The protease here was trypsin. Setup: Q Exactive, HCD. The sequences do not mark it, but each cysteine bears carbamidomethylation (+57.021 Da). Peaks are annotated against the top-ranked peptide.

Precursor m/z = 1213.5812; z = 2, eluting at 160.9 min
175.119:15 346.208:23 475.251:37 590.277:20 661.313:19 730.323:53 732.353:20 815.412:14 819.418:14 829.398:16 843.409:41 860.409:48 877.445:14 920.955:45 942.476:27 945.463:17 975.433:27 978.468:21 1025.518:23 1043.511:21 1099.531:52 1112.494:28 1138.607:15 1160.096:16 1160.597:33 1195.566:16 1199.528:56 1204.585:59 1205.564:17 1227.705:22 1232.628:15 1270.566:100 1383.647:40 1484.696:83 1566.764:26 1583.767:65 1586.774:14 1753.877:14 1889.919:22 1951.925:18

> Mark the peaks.
346.208 -> y(3), 475.251 -> y(4), 590.277 -> y(5), 661.313 -> y(6), 730.323 -> b(7), 732.353 -> y(7), 815.412 -> a(8), 843.409 -> b(8), 860.409 -> y(9), 877.445 -> y(18)++, 920.955 -> y(19)++, 942.476 -> b(9), 975.433 -> y(10), 978.468 -> y(20)++, 1025.518 -> b(10)-H2O, 1099.531 -> y(22)++, 1112.494 -> y(11), 1138.607 -> b(11)-H2O, 1199.528 -> y(12), 1204.585 -> precursor-H2O++, 1270.566 -> y(13), 1383.647 -> y(14), 1484.696 -> y(15), 1566.764 -> b(15), 1583.767 -> y(16), 1753.877 -> y(18), 1951.925 -> b(20)

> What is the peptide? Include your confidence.
IDIEDSGIVTIASHDGAAADEAQK 0.90

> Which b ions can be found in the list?
b7, b8, b9, b15 and b20.

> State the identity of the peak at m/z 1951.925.
Identity of m/z 1951.925: b(20) - the first 20 residues (IDIEDSGIVTIASHDGAAAD), charge 1+.

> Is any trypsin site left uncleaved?
The peptide contains none.